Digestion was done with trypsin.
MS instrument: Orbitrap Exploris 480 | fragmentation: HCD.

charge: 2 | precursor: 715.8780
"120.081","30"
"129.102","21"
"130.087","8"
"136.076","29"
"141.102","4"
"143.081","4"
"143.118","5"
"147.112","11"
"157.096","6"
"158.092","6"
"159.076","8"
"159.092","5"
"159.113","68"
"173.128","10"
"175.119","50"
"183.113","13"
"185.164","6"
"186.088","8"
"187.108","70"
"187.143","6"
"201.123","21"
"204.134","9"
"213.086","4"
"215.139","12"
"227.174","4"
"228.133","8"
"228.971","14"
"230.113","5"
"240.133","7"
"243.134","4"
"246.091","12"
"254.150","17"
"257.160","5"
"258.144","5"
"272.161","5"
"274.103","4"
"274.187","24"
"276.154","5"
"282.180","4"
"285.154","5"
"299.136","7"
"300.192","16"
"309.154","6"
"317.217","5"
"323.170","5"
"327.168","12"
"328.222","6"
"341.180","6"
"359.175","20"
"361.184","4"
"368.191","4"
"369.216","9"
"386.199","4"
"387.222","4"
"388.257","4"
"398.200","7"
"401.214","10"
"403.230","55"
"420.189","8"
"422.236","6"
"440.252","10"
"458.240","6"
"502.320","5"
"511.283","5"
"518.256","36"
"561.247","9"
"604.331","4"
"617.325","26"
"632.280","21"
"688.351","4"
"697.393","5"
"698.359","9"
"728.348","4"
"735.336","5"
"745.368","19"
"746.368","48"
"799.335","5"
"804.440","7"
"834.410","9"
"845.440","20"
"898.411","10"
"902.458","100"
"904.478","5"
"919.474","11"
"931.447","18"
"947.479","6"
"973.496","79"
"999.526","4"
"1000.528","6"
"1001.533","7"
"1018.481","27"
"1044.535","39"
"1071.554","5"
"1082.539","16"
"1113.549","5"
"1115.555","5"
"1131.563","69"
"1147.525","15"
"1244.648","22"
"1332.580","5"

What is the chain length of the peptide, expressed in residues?
A total of 14 residues.

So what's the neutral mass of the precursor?
The m/z less the proton mass (1.00728), all multiplied by 2, is 1429.741 Da.

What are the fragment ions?
175.119 -> y1 +R, 274.187 -> y2 +V, 403.230 -> y3 +E, 518.256 -> y4 +D, 617.325 -> y5 +V, 746.368 -> y6 +E, 845.440 -> y7 +V, 902.458 -> y8 +G, 973.496 -> y9 +A, 1044.535 -> y10 +A, 1131.563 -> y11 +S, 1244.648 -> y12 +L, 187.108 -> b2 +SV, 300.192 -> b3 +L, 387.222 -> b4 +S, 158.092 -> y1-NH3, 257.160 -> y2-NH3, 386.199 -> y3-NH3, 1113.549 -> y11-H2O, 282.180 -> b3-H2O, 369.216 -> b4-H2O, 440.252 -> b5-H2O, 511.283 -> b6-H2O, 159.113 -> a2, 129.102 -> internal GV-CO, 143.081 -> internal AA, 157.096 -> internal GV, 159.076 -> internal SA, 173.128 -> internal LS-CO, 183.113 -> internal LS-H2O, 201.123 -> internal LS, 228.133 -> internal AGV, 230.113 -> internal SAA, 254.150 -> internal LSA-H2O, 272.161 -> internal LSA

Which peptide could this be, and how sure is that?
SVLSAAGVEVDEVR
Probability: 99%
Other candidates: none found

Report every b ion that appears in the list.
b2, b3 and b4.

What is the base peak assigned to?
Peak m/z 902.458 -> y8: the last 8 residues (GVEVDEVR), charge 1+.

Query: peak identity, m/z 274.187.
The peak at m/z 274.187 belongs to y2, i.e. the last 2 residues (VR), charge 1+.